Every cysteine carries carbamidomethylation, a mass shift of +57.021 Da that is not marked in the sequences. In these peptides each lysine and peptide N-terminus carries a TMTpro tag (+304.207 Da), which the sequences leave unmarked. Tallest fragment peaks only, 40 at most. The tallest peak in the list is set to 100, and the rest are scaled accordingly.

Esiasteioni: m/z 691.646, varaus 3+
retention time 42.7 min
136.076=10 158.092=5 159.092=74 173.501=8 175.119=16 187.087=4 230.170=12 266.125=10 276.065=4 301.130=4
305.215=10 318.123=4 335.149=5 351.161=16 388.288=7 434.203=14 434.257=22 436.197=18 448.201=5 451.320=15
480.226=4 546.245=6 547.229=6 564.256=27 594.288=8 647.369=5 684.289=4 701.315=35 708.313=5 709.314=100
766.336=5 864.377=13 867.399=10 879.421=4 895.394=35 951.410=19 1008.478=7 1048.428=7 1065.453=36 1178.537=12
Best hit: ECDWLNSYHQTCR
Match probability: 99%
Mods: only the fixed ones
Chemical formula: C81[13C]7H130N24[15N]2O28S2
Theoretical neutral mass: 2071.9165 Da
Cleavages seen: 12 of 12
Species: Rattus norvegicus
Observed mass: 2071.916 Da
Peaks accounted for:
136.076=10[Y immonium] 158.092=5[y1-17] 159.092=74[W immonium] 173.501=8[n/a] 175.119=16[y1] 187.087=4[n/a] 230.170=12[n/a] 266.125=10[internal HQ] 276.065=4[internal CD] 301.130=4[internal YH]
305.215=10[cleaved tag] 318.123=4[y2-17] 335.149=5[y2] 351.161=16[y5^2] 388.288=7[n/a] 434.203=14[n/a] 434.257=22[b1] 436.197=18[y3] 448.201=5[n/a] 451.320=15[n/a]
480.226=4[n/a] 546.245=6[y4-18] 547.229=6[y4-17] 564.256=27[y4] 594.288=8[b2] 647.369=5[n/a] 684.289=4[y5-17] 701.315=35[y5] 708.313=5[n/a] 709.314=100[b3]
766.336=5[n/a] 864.377=13[y6] 867.399=10[a4] 879.421=4[n/a] 895.394=35[b4] 951.410=19[y7] 1008.478=7[b5] 1048.428=7[y8-17] 1065.453=36[y8] 1178.537=12[y9]

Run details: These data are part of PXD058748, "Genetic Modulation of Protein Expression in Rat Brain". Sample species: Rattus norvegicus. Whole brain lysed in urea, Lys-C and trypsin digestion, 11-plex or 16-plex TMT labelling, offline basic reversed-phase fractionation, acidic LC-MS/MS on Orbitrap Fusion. Experimental condition: material: whole brain. The digestion used trypsin. MS instrument: Orbitrap Fusion | fragmentation: HCD.